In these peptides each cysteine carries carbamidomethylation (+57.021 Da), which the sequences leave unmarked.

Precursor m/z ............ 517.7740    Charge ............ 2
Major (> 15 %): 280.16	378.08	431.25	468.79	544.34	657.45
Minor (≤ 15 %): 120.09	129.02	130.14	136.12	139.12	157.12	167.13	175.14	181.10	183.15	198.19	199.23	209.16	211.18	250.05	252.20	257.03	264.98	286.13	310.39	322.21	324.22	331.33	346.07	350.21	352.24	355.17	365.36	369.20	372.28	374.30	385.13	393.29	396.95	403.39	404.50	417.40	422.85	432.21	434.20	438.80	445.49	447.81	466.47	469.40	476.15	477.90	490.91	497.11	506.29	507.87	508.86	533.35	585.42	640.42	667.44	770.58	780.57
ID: S[Phospho]PLLLGAQR (0.99)
Explained intensity: 72%
From protein: Rho guanine nucleotide exchange factor 26 (ARHGEF26, Q96DR7)
Position in protein: 80-88
Stretches of unproven order: S1-P2, A7-Q8
Marked peaks:
m/z 157.12: y1-H2O
m/z 167.13: b2-H3PO4
m/z 175.14: y1
m/z 280.16: b3-H3PO4
m/z 286.13: y2-NH3
m/z 350.21: a3
m/z 374.30: y3
m/z 378.08: b3
m/z 393.29: b4-H3PO4
m/z 431.25: y4
m/z 432.21: y4 isotope
m/z 468.79: prec-H3PO4++
m/z 506.29: b5-H3PO4
m/z 508.86: prec-H2O++
m/z 544.34: y5
m/z 640.42: y6-NH3
m/z 657.45: y6
m/z 770.58: y7

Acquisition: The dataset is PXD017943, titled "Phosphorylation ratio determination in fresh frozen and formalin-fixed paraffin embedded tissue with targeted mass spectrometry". Species of origin: Homo sapiens. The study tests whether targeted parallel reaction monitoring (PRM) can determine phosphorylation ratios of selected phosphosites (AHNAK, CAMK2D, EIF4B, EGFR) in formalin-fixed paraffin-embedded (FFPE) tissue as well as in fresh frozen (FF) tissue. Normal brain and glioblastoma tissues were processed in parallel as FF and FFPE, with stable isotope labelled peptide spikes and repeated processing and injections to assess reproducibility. Conditions of this sample: material: formalin-fixed paraffin-embedded brain tissue; clinical group: glioblastoma multiforme. Instrument | Orbitrap Fusion Lumos. Expect fragment mass errors of up to 0.5 m/z.